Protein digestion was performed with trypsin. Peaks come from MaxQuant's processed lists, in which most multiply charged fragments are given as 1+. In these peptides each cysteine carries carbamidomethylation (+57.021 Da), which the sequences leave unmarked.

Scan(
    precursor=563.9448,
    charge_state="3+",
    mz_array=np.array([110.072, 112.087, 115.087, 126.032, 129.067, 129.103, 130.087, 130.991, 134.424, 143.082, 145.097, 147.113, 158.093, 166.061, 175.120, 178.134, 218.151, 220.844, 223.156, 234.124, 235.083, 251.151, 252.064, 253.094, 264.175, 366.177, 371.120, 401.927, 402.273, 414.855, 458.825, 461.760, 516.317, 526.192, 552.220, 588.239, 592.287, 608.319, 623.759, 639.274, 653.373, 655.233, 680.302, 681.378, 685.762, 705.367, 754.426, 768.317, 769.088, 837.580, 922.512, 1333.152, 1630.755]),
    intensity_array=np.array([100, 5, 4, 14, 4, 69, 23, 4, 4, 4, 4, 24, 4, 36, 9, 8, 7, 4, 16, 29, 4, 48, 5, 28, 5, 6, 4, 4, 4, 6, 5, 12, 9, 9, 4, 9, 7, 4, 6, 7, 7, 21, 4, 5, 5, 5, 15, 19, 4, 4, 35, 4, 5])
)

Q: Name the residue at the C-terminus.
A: Lysine (K)

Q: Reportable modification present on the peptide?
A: No, none to report.

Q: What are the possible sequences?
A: IHDGSEEPATHNALAK (0.99)

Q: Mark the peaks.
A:
147.113  y1+ +K
218.151  y2+ +A
402.273  y4+ +AL
516.317  y5+ +N
653.373  y6+ +H
754.426  y7+ +T
922.512  y9+ +PA
461.760  y9++
251.151  b2+ +IH
366.177  b3+ +D
639.274  b6+ +GSE
768.317  b7+ +E
680.302  b13++
129.103  y1-H2O+
130.087  y1-NH3+
223.156  a2+
253.094  internal HD
592.287  internal PATHNA
110.072  imm. H